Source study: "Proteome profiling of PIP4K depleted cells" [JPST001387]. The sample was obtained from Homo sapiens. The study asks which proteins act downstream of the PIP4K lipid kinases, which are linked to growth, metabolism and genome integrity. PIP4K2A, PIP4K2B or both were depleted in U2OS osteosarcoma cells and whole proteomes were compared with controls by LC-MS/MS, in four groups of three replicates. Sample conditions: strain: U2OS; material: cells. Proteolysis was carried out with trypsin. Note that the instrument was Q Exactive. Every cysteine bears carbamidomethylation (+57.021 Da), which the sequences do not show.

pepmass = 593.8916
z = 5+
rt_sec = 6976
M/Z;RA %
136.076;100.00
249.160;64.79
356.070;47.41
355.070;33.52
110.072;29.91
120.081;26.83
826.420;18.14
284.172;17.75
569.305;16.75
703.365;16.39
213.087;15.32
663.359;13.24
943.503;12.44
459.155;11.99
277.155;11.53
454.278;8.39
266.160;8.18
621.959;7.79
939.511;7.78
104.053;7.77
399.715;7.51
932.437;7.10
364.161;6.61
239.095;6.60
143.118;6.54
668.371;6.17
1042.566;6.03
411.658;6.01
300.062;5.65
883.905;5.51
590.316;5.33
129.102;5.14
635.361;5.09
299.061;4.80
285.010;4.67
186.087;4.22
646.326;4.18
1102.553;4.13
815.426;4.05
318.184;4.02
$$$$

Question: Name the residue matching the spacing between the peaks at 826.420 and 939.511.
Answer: Spacing 113.091 -> leucine or isoleucine (L/I), residue mass 113.084.

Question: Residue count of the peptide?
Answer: Peptide length = 27 residues.

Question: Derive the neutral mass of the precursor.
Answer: First m/z − 1.00728, then × 5: 2964.422 Da.

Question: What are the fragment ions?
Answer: 284.17 (y2) | 454.28 (y4) | 569.31 (y5) | 668.37 (y6) | 943.50 (y9) | 1042.57 (y10) | 590.32 (y11++) | 703.37 (y13++) | 883.91 (y16++) | 932.44 (y17++) | 621.96 (y17+++) | 277.16 (b2) | 826.42 (b8) | 939.51 (b9) | 1102.55 (b10) | 129.10 (y1-H2O) | 266.16 (y2-H2O) | 399.72 (y7-NH3++) | 646.33 (y12-NH3++) | 249.16 (a2) | 186.09 (internal AN) | 213.09 (internal PD) | 364.16 (internal PEH) | 459.16 (internal PDMD) | 104.05 (M immonium) | 110.07 (H immonium) | 120.08 (F immonium) | 136.08 (Y immonium)

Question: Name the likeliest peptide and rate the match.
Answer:
1. YIANLGHGLYPDMDPEHVGAFVDAVHK	high, 99%

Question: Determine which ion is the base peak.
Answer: At m/z 136.076 the ion is Y immonium, which denotes the immonium ion of tyrosine.

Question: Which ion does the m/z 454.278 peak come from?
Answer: The peak at m/z 454.278 comes from y4, that is, the last 4 residues (AVHK), charge 1+.

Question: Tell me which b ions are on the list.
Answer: b2, b8, b9 and b10.